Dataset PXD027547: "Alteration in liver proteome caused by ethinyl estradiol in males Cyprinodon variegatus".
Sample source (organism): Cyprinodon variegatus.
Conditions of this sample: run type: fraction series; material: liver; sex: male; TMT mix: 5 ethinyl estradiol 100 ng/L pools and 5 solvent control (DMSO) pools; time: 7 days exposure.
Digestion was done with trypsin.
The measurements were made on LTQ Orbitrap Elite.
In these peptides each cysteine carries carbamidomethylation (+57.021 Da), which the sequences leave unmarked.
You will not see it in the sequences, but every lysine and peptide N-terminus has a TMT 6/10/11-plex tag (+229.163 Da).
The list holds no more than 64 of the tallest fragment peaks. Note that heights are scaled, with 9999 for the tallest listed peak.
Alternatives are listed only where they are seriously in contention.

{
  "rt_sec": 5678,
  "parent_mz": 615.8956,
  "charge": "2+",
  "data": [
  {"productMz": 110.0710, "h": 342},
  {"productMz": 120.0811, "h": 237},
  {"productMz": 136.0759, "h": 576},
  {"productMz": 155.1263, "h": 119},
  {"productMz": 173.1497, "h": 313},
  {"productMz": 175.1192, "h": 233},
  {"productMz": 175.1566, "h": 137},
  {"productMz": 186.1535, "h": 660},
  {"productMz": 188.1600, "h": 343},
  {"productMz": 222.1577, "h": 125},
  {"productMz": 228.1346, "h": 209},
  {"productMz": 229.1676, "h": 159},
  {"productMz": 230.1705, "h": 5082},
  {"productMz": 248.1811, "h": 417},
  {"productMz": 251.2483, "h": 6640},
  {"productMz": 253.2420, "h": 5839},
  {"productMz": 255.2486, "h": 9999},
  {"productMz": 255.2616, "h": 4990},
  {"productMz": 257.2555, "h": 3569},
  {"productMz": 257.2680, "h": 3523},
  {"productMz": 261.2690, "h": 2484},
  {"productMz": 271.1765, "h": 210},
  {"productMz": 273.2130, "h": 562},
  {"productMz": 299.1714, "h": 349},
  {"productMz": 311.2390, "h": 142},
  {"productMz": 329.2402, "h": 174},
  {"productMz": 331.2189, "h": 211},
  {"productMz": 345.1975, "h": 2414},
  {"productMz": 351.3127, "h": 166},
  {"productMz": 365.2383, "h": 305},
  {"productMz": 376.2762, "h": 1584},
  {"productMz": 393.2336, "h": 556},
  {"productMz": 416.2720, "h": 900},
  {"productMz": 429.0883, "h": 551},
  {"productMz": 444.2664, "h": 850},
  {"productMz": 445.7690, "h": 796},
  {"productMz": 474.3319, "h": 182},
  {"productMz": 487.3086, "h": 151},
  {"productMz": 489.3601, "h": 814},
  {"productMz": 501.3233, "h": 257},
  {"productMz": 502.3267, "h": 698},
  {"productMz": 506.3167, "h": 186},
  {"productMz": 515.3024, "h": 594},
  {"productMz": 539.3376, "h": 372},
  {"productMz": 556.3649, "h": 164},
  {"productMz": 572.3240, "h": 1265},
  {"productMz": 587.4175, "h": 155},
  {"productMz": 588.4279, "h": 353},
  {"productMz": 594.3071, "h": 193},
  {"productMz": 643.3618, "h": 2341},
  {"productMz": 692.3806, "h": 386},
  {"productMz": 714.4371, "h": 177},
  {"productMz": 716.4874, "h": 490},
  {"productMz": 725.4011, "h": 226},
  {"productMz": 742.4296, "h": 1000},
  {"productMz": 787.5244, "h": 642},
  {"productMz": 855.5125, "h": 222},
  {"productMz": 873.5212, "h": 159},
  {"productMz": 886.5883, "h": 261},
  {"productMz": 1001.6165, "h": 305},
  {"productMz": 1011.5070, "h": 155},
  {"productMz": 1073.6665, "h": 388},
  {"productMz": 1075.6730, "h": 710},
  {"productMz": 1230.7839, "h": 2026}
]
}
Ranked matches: {"DVAGAVLK": "99%"}
Elemental formula: C50[13C]8H101N11[15N]2O15
Precursor error: +1.4 ppm
Share of listed intensity explained: 30%
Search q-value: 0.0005
Observed mass: 1229.777 Da
Peak assignments:
230.1705 → intact tag
345.1975 → b1
643.3618 → b5
1230.7839 → precursor
376.2762 → y1
572.3240 → b4
742.4296 → b6
416.2720 → a2
444.2664 → b2
489.3601 → y2
787.5244 → y6
515.3024 → b3
716.4874 → y5
588.4279 → y3
886.5883 → y7
855.5125 → b7
714.4371 → a6
487.3086 → a3